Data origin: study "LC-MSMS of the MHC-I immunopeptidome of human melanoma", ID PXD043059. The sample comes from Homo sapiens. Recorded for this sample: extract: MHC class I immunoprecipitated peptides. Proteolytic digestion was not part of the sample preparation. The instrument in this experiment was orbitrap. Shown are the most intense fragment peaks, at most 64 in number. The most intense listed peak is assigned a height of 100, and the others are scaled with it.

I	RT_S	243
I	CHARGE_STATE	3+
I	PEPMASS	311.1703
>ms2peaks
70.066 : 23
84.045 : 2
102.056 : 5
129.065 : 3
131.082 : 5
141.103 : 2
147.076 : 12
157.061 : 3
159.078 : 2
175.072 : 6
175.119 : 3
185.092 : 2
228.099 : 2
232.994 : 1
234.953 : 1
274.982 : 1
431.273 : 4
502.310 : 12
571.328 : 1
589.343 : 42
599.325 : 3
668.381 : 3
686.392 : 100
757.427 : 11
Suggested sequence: SSAPSAQKR
Chance of being right: 99%
Next best: -
Chemical formula: C37H66N14O14; Calculated mass: 930.4883 Da; Error: +0.8 ppm; Share of listed intensity explained: 93%; Bonds covered: 6 of 8; Protein's organism: Homo sapiens
Fragment matches: 686.392 [y6], 589.343 [y5], 70.066 [Imm-P], 147.076 [a2], 502.310 [y4], 757.427 [y7], 175.072 [b2], 131.082 [int. SA-CO], 431.273 [y3], 175.119 [y1], 157.061 [b2-H2O], 668.381 [y6-H2O], 228.099 [b3-H2O], 159.078 [int. SA], 84.045 [Imm-Q-NH3], 185.092 [int. PS], 571.328 [y5-H2O]